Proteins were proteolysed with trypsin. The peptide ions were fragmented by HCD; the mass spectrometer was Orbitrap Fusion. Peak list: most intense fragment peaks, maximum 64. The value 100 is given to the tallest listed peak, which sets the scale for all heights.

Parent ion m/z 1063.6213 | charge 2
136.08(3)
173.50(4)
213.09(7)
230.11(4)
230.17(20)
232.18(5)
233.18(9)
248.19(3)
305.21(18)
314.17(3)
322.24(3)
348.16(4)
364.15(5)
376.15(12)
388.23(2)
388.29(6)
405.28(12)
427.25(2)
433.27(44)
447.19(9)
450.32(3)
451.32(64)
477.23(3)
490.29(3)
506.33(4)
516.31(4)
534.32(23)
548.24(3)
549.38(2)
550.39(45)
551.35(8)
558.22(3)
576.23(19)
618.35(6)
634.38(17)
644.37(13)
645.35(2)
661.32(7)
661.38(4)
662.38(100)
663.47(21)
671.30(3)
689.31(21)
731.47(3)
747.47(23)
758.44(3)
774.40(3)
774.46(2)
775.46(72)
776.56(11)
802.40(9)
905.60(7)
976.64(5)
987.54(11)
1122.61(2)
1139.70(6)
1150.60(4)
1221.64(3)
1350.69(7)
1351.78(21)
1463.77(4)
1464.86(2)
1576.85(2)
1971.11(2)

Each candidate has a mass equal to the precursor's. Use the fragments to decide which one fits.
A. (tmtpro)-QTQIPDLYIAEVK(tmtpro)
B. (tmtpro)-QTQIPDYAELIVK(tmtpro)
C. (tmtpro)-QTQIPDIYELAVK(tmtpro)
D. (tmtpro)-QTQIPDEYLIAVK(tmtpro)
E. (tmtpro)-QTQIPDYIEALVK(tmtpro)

Best fit: B
Matching the b and y ions to the spectrum gives 11 for A, 19 for B, 11 for C, 11 for D and 15 for E.

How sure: 99%
Interpreted peaks: 662.38: b3 | 775.46: b4 | 451.32: y1 | 550.39: y2 | 433.27: b1 | 534.32: b2 | 747.47: a4 | 689.31: internal PDYAEL | 663.47: y3 | 1351.78: y9 | 576.23: internal PDYAE | 305.21: whole tag | 634.38: a3 | 644.37: b3-H2O | 376.15: internal PDY | 405.28: a1 | 987.54: b6 | 776.56: y4 | 447.19: internal PDYA | 213.09: internal PD | 1350.69: b9 | 905.60: y5 | 1139.70: y7 | 976.64: y6 | 364.15: internal YAE | 516.31: b2-H2O | 1150.60: b7 | 230.11: internal TQ | 1463.77: b10 | 506.33: a2 | 1221.64: b8 | 136.08: Y immonium | 477.23: internal YAEL | 314.17: internal AEL | 758.44: b4-NH3 | 1464.86: y10 | 645.35: b3-NH3 | 1576.85: b11 | 1122.61: a7 | 427.25: internal AELI